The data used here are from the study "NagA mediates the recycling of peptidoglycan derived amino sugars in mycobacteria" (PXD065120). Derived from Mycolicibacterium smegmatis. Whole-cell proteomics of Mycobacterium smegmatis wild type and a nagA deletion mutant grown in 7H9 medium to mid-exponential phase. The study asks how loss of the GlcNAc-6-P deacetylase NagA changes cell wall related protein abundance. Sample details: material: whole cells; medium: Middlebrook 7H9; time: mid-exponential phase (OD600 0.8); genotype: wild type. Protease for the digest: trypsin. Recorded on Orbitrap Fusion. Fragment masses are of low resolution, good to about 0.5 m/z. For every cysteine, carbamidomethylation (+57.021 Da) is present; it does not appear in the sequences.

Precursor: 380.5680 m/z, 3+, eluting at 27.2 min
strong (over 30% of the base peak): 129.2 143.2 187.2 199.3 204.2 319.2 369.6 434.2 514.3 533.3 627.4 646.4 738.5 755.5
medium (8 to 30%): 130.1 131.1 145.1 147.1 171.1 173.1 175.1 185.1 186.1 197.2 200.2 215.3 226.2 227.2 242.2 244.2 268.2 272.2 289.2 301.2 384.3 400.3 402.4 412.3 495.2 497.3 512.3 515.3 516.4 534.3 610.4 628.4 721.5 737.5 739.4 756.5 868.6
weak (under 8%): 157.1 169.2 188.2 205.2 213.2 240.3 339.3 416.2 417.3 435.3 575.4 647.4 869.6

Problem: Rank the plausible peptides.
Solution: VATIQLNRPK
Estimated probability: 0.99
Not ruled out: none

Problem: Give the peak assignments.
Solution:
y1-H2O 129.2
a2 143.2
y1 147.1
b2 171.1
y2-H2O 226.2
y2-NH3 227.2
y2 244.2
b3 272.2
y3 400.3
b9^2 or y4-NH3 497.3
y4 514.3
y4 iso1 515.3
y5-NH3 610.4
y5 627.4
y5 iso1 628.4
y6 755.5
y6 iso1 756.5
y7 868.6
y7 iso1 869.6

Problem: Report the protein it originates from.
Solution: Probable enoyl-CoA hydratase echA8 (MSMEG_5277, A0R2Y5), residues 15 to 24.

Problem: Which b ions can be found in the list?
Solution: b2 and b3.

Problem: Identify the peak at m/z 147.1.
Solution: m/z 147.1 = y1; the last residue (K), charge 1+.

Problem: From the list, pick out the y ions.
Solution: y1, y2, y3, y4, y5, y6 and y7.